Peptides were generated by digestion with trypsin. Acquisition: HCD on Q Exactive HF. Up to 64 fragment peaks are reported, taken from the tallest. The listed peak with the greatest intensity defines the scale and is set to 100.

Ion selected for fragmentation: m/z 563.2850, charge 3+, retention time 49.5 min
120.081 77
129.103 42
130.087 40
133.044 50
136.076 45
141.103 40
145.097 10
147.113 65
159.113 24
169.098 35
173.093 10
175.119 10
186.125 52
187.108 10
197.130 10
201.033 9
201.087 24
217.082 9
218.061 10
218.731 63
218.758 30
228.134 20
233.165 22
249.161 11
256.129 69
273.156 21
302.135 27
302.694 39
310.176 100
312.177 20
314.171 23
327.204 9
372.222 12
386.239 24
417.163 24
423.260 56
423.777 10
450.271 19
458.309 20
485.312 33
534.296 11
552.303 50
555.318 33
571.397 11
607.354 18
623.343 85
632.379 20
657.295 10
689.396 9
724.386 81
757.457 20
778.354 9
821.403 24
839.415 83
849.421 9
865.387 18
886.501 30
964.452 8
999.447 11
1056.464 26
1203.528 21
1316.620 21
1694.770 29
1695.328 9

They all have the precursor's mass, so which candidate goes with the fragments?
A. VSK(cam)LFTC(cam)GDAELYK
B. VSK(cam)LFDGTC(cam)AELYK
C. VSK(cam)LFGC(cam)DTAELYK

Choice C, VSK(cam)LFGC(cam)DTAELYK. Matches (b and y ions) = 13 for A, 13 for B and 19 for C.

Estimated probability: 0.90
Peak assignments: 147.113 is y1 +K, 310.176 is y2 +Y, 423.260 is y3 +L, 552.303 is y4 +E, 623.343 is y5 +A, 312.177 is y5^2+, 724.386 is y6 +T, 839.415 is y7 +D, 999.447 is y8 +C(cam), 1056.464 is y9 +G, 1203.528 is y10 +F, 1316.620 is y11 +L, 187.108 is b2 +VS, 372.222 is b3 +K(cam), 485.312 is b4 +L, 632.379 is b5 +F, 689.396 is b6 +G, 849.421 is b7 +C(cam), 964.452 is b8 +D, 129.103 is y1-H2O, 130.087 is y1-NH3, 534.296 is y4-H2O, 821.403 is y7-H2O, 169.098 is b2-H2O, 159.113 is a2, 145.097 is internal TA-CO, 173.093 is internal TA, 201.087 is internal AE, 217.082 is internal DT, 218.061 is internal GC(cam), 273.156 is internal SK(cam), 302.135 is internal TAE, 314.171 is internal AEL, 386.239 is internal SK(cam)L, 417.163 is internal DTAE, 120.081 is imm. F, 133.044 is imm. C(cam), 136.076 is imm. Y